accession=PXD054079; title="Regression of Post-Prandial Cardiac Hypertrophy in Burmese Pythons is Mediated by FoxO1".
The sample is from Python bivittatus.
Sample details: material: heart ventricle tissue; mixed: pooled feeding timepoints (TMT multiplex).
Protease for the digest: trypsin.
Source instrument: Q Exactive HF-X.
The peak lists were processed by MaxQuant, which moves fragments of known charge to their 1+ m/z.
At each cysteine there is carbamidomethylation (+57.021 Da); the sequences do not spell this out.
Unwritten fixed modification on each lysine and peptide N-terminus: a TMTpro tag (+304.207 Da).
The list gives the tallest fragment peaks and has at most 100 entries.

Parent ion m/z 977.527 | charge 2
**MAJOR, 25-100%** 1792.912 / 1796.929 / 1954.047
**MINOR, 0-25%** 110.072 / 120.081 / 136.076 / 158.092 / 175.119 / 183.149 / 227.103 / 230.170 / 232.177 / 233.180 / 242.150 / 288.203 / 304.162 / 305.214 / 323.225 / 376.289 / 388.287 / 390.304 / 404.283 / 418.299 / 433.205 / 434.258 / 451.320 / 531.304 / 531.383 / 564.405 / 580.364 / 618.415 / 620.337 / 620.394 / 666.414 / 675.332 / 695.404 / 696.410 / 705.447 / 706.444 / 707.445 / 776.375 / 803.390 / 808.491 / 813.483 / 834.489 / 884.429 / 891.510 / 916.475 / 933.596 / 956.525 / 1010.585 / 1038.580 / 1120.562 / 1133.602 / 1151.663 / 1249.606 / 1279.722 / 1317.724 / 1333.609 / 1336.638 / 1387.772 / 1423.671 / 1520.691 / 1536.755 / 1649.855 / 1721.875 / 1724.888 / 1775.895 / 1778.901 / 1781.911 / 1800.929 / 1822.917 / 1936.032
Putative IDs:
1. LLSSEGFIQLEEER | 0.99
Mods: only the fixed ones; Formula: C80[13C]7H141N19[15N]2O29; Calculated monoisotopic mass: 1953.0380 Da; Explained intensity: 55%; Backbone bonds with an ion: 12 of 13; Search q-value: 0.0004; Source protein: Dystonin (DST, A0A9F5N2J8); Species: Python bivittatus; Observed mass: 1953.039 Da; Order not fixed by the main ion series: L10-E11
Peak annotations:
p 1954.047
b(1) 418.299
y(13) 1536.755
y(12) 1423.671
y(9) 1120.562
y(1) 175.119
whole tag 305.214
y(2) 304.162
b(7) 1038.580
a(1) 390.304
b(2) 531.383
y(11) 1336.638
imm(F) 120.081
b(8) 1151.663
y(3) 433.205
b(6) 891.510
b(9) 1279.722
b(5) 834.489
y(10) 1249.606
y(6) 803.390
b(3) 618.415
y(5) 675.332
y(7) 916.475
y(1)-NH3 158.092
b(4) 705.447
a(7) 1010.585